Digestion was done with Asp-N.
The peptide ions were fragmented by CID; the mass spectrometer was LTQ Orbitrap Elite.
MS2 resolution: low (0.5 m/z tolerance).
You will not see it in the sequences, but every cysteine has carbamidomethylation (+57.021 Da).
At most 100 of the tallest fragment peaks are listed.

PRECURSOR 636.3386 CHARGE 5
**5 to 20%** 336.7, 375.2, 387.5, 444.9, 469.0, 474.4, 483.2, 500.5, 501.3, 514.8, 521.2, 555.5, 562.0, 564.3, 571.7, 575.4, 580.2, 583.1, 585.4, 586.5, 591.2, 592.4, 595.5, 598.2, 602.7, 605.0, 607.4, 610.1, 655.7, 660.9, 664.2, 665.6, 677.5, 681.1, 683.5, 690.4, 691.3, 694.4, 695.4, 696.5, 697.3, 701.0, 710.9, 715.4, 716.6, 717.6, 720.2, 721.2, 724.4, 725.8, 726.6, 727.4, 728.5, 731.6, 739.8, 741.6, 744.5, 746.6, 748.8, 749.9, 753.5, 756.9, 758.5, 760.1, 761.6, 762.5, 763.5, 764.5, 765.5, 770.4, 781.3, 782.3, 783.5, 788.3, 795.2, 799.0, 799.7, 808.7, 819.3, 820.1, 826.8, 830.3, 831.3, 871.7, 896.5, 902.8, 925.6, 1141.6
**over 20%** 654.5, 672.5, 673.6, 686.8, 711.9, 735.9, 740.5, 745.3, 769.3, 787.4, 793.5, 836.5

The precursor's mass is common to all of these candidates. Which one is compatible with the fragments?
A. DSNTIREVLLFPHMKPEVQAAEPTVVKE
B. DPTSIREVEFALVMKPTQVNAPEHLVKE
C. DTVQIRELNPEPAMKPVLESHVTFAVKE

The peptide is DSNTIREVLLFPHMKPEVQAAEPTVVKE (A).

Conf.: 99%
Peak labels:
  375.2 y(3) +VKE
  474.4 y(4) +V
  575.4 y(5) +T
  672.5 y(6) +P
  514.8 b(9)++
  1141.6 b(10) +L
  793.5 b(21)+++
  836.5 b(22)+++ +E
  783.5 y(7)-H2O